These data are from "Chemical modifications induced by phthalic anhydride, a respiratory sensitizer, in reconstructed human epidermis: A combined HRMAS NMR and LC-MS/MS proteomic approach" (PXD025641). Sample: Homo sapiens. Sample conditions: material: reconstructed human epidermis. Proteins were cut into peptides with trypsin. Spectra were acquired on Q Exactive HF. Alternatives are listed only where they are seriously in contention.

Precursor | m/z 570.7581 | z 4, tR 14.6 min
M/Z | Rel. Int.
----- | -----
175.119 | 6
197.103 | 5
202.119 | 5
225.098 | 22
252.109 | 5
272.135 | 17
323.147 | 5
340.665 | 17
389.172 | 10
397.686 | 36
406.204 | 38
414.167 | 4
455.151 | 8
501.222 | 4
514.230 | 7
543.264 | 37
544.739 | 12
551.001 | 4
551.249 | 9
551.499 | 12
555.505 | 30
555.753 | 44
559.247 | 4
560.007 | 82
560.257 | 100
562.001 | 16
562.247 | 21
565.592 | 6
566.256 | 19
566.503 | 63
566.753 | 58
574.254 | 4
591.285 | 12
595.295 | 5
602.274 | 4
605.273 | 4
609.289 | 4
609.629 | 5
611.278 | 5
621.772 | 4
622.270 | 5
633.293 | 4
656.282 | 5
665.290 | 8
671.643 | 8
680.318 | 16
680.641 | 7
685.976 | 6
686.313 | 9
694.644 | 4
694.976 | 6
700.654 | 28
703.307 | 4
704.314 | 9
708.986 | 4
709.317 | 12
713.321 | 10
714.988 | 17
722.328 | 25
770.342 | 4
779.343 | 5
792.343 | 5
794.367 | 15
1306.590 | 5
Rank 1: HSDDSERLSGSASR[+0.9840]NHHGSSR
P(correct): 90%
Modified residues: citrullination on R14
Monoisotopic mass: 2279.0024 Da
Precursor error: +0.4 ppm
Bonds covered: 12 of 20
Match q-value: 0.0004
Measured neutral mass: 2279.003 Da
Residues whose order the peaks leave open: S5-R7, L8-S9, G10-A12, G18-S20
Ions assigned: 175.119 -> y1 | 406.204 -> y4 | 543.264 -> y5 | 272.135 -> y5^2+ | 680.318 -> y6 | 340.665 -> y6^2+ | 794.367 -> y7 | 397.686 -> y7^2+ | 609.289 -> y17^3+ | 685.976 -> y19^3+ | 714.988 -> y20^3+ | 225.098 -> b2 | 455.151 -> b4 | 414.167 -> b7^2+ | 514.230 -> b9^2+ | 621.772 -> b12^2+ | 665.290 -> b13^2+ | 389.172 -> y4-NH3 | 656.282 -> b13-H2O^2+ | 792.343 -> b15-NH3^2+ | 197.103 -> a2 | 566.256 -> parent-H2O^4+ | 566.503 -> parent-NH3^4+ | 566.753 -> parent-NH3^4+ iso1 | 609.629 -> y17^3+ iso1 | 622.270 -> b12^2+ iso1 | 686.313 -> y19^3+ iso1